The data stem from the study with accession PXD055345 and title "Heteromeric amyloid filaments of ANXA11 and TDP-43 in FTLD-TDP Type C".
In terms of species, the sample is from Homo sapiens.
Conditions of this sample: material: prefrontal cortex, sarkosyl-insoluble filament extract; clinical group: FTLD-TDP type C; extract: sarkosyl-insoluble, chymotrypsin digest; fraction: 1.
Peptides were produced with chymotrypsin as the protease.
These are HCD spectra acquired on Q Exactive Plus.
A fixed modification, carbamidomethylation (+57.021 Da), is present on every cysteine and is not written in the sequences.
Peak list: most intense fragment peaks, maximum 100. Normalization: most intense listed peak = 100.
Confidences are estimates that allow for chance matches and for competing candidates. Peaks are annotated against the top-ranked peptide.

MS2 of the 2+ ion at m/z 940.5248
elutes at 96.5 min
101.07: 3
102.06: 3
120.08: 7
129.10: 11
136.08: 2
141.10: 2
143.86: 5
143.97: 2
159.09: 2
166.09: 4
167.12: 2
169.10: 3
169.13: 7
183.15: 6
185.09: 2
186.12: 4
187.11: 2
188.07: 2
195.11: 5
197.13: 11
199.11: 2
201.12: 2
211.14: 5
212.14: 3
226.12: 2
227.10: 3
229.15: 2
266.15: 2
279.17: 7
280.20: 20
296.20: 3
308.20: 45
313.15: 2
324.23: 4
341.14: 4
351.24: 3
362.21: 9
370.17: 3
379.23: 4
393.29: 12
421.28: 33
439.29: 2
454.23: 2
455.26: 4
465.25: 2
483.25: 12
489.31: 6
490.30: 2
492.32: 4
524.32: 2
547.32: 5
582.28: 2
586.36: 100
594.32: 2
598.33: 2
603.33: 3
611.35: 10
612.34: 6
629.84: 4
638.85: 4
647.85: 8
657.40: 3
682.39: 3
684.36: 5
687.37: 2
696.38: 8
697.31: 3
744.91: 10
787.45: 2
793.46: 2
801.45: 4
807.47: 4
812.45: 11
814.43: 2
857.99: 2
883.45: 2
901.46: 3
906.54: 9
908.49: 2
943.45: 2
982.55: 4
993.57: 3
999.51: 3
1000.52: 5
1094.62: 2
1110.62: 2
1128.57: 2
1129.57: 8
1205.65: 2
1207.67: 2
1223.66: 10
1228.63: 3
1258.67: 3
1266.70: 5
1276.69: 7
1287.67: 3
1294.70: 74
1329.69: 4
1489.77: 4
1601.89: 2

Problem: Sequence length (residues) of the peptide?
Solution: A total of 18 residues.

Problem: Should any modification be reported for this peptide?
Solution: No.

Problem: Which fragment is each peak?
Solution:
166.09  y1 +F
279.17  y2 +I
489.31  y4 +PI
586.36  y5 +P
185.09  b2 +SP
313.15  b3 +Q
370.17  b4 +G
483.25  b5 +L
611.35  b6 +K
807.47  b8 +PV
906.54  b9 +V
993.57  b10 +S
1094.62  b11 +T
1223.66  b12 +E
612.34  b12++
1294.70  b13 +A
647.85  b13++
696.38  b14++ +P
744.91  b15++ +P
1601.89  b16 +I
801.45  b16++
857.99  b17++ +I
465.25  b5-H2O
594.32  b6-NH3
1205.65  b12-H2O
603.33  b12-H2O++
1276.69  b13-H2O
638.85  b13-H2O++
687.37  b14-H2O++
455.26  a5
1266.70  a13
141.10  int(AP-CO)
167.12  int(PP-CO)
169.10  int(AP)
169.13  int(PV-CO)
183.15  int(PI-CO)
187.11  int(VS)
195.11  int(PP)
197.13  int(PV)
211.14  int(PI)
226.12  int(PQ)
266.15  int(APP)
296.20  int(PVV)
308.20  int(PPI)
324.23  int(PII)
379.23  int(APPI)
421.28  int(PPII)
524.32  int(PQGLK)
101.07  imm(Q)
102.06  imm(E)
120.08  imm(F)

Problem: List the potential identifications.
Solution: SPQGLKPVVSTEAPPIIF (prob. 99%)

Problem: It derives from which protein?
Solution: Cytochrome c oxidase subunit 7A2-like, mitochondrial (COX7A2L, O14548), residues 22 to 39.